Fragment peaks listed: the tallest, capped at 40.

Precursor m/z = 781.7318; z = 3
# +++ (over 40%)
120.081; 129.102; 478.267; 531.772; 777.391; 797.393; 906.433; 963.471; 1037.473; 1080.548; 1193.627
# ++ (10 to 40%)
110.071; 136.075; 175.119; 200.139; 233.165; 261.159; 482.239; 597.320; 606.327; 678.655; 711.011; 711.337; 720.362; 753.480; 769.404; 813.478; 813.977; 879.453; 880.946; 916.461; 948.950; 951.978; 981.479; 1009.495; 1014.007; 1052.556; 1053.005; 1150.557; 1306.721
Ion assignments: 478.267 (y4) | 606.327 (y6) | 720.362 (y7) | 777.391 (y8) | 906.433 (y9) | 1037.473 (y10) | 1150.557 (y11) | 797.393 (b7) | 981.479 (b9) | 1080.548 (b10) | 1193.627 (b11) | 597.320 (b11++) | 1306.721 (b12) | 129.102 (y1-H2O) | 200.139 (y2-H2O) | 963.471 (b9-H2O) | 482.239 (b9-H2O++) | 531.772 (b10-H2O++) | 769.404 (a7) | 1052.556 (a10) | 120.081 (imm(F)) | 136.075 (imm(Y))
First choice: RYGVSSFPSVLLMEGNGAPYAK [0.90]
Mods: none
Monoisotopic mass: 2342.1729 Da
Intensity explained: 70%
Cleavages seen: 10 of 21
Protein match: Thioredoxin domain (Amuc_1841, B2UN47)
Protein's organism: Akkermansia muciniphila
Residues the ladder does not order: R1-F7, P8-S9, G17-A18, P19-K22

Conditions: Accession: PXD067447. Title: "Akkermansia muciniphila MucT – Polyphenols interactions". Sample organism: Akkermansia muciniphila ATCC BAA-835. Sample conditions: strain: MucT (ATCC BAA-835); material: cells; medium: basal medium; treatment: vehicle control; time: 21 h. Protease: trypsin. Mass spectrometer Orbitrap Exploris 480, fragmentation HCD.